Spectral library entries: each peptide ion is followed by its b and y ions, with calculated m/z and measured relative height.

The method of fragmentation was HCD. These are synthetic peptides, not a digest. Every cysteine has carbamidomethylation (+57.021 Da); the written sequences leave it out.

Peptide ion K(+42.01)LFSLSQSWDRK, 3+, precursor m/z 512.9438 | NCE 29
(147.113,6) (y1)
(152.111,1) (y2 2+)
(284.197,25) (b2)
(302.664,1) (y4 2+)
(303.214,14) (y2)
(316.194,1) (b5 2+)
(346.180,7) (y5 2+)
(359.710,1) (b6 2+)
(410.209,2) (y6 2+)
(418.241,6) (y3)
(431.265,12) (b3)
(453.725,10) (y7 2+)
(510.267,16) (y8 2+)
(518.297,9) (b4)
(553.783,23) (y9 2+)
(604.320,16) (y4)
(627.317,100) (y10 2+)
(631.381,5) (b5)
(683.859,30) (y11 2+)
(691.352,43) (y5)
(819.411,13) (y6)
(906.443,14) (y7)
(1019.527,4) (y8)
(1106.559,5) (y9)

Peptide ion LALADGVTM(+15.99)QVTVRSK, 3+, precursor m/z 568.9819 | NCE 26
(147.113,5) (y1)
(185.128,37) (b2)
(298.213,10) (b3)
(390.246,2) (y3)
(489.314,5) (y4)
(533.290,5) (y9 2+)
(582.824,2) (y10 2+)
(590.362,7) (y5)
(611.335,20) (y11 2+)
(668.848,46) (y12 2+)
(704.367,71) (y13 2+)
(760.909,100) (y14 2+)
(796.427,39) (y15 2+)
(1065.572,2) (y9)

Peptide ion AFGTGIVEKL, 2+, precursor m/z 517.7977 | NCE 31
(132.102,7) (y1)
(219.113,36) (b2)
(260.197,34) (y2)
(276.134,10) (b3)
(377.182,2) (b4)
(389.239,21) (y3)
(434.203,2) (b5)
(482.279,3) (y9 2+)
(488.308,23) (y4)
(601.392,7) (y5)
(658.413,23) (y6)
(759.461,14) (y7)
(816.483,100) (y8)
(963.551,6) (y9)

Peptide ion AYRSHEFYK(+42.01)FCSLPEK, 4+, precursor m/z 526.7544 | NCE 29
(147.113,11) (y1)
(187.108,5) (y3 2+)
(243.650,1) (y4 2+)
(276.155,6) (y2)
(308.154,2) (b5 2+)
(367.181,3) (y6 2+)
(372.675,7) (b6 2+)
(373.208,83) (y3)
(391.209,1) (b3)
(408.865,8) (b9 3+)
(446.209,20) (b7 2+)
(486.292,12) (y4)
(527.741,21) (b8 2+)
(573.324,29) (y5)
(607.300,5) (y9 2+)
(612.793,100) (b9 2+)
(615.300,5) (b5)
(686.328,21) (b10 2+)
(733.355,19) (y6)
(744.342,7) (b6)
(745.355,2) (y11 2+)
(766.343,3) (b11 2+)
(809.859,2) (b12 2+)
(880.423,4) (y7)
(891.411,6) (b7)
(1054.474,6) (b8)
(1224.580,2) (b9)

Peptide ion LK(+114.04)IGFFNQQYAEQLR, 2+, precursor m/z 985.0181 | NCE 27
(175.119,21) (y1)
(288.203,5) (y2)
(356.229,70) (b2)
(416.262,19) (y3)
(469.313,59) (b3)
(545.304,15) (y4)
(616.341,30) (y5)
(673.403,16) (b5)
(779.405,27) (y6)
(807.407,14) (y13 2+)
(820.472,16) (b6)
(907.463,24) (y7)
(928.476,40) (y14 2+)
(1035.522,18) (y8)
(1062.573,10) (b8)
(1149.565,49) (y9)
(1296.633,45) (y10)
(1443.702,18) (y11)
(1500.723,100) (y12)
(1613.807,72) (y13)
(1681.833,5) (b13)

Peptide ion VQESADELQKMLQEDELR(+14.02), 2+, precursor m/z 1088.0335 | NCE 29
(189.135,11) (y1)
(228.134,34) (b2)
(302.219,33) (y2)
(431.261,43) (y3)
(630.273,12) (b6)
(759.316,14) (b7)
(773.401,14) (y12 2+)
(803.389,62) (y6)
(872.400,17) (b8)
(909.949,54) (y15 2+)
(916.473,78) (y7)
(974.470,74) (y16 2+)
(1038.499,17) (y17 2+)
(1047.514,95) (y8)
(1175.609,100) (y9)
(1259.594,16) (b11)
(1303.667,76) (y10)
(1372.678,13) (b12)
(1416.752,41) (y11)
(1545.794,43) (y12)
(1660.821,17) (y13)
(1744.806,11) (b15)

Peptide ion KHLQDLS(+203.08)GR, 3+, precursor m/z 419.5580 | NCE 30
(175.119,25) (y1)
(266.161,100) (b2)
(311.669,9) (b5 2+)
(379.245,51) (b3)
(507.304,7) (b4)
(522.252,9) (y3)
(622.331,27) (b5)
(635.336,3) (y4)
(735.415,3) (b6)

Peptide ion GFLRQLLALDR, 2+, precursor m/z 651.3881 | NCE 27
(175.119,94) (y1)
(205.097,7) (b2)
(290.146,5) (y2)
(403.230,6) (y3)
(450.277,4) (b8 2+)
(474.282,17) (b4)
(492.801,4) (y8 2+)
(549.343,5) (y9 2+)
(564.332,4) (b10 2+)
(587.351,13) (y5)
(700.435,10) (y6)
(715.425,6) (b6)
(828.494,28) (y7)
(899.546,17) (b8)
(1012.630,8) (b9)
(1127.657,100) (b10)

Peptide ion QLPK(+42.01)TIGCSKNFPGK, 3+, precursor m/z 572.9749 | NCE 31
(147.113,8) (y1)
(204.134,6) (y2)
(242.150,9) (b2)
(301.187,29) (y3)
(448.255,8) (y4)
(497.742,10) (y9 2+)
(554.284,8) (y10 2+)
(562.298,8) (y5)
(604.808,15) (y11 2+)
(689.861,17) (y12 2+)
(738.387,100) (y13 2+)
(777.425,9) (y7)
(937.456,3) (y8)
(994.477,18) (y9)
(1107.562,6) (y10)
(1208.609,12) (y11)